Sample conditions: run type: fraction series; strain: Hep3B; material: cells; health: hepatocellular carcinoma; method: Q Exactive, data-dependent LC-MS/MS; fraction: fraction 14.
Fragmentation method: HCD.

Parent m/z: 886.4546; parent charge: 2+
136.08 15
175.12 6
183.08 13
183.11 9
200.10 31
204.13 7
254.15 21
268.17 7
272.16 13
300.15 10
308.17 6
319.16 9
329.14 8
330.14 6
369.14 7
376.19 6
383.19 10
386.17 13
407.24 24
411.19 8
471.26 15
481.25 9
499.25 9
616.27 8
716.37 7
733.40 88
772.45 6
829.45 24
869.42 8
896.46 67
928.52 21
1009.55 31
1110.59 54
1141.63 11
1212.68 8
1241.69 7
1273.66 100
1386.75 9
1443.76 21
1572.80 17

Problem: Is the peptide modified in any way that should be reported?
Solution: None.

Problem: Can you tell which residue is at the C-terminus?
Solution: Arginine, i.e. R.

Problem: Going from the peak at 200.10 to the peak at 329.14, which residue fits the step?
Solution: The gap is 129.04, which matches glutamate (E), residue mass 129.04.

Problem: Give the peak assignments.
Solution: y1 = 175.12 | y3 = 376.19 | y6 = 733.40 | y7 = 896.46 | y8 = 1009.55 | y9 = 1110.59 | y10 = 1273.66 | y11 = 1386.75 | y12 = 1443.76 | y13 = 1572.80 | b2 = 200.10 | b3 = 329.14 | b4 = 386.17 | b5 = 499.25 | y6-NH3 = 716.37 | b2-NH3 = 183.08 | b4-NH3 = 369.14 | b5-H2O = 481.25 | a5 = 471.26 | internal EGI = 300.15 | immonium Y = 136.08

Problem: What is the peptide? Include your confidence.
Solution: AQEGIYTLYPFINSR, firm

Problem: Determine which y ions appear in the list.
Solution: y1, y3, y6, y7, y8, y9, y10, y11, y12 and y13.

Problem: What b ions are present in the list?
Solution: b2, b3, b4 and b5.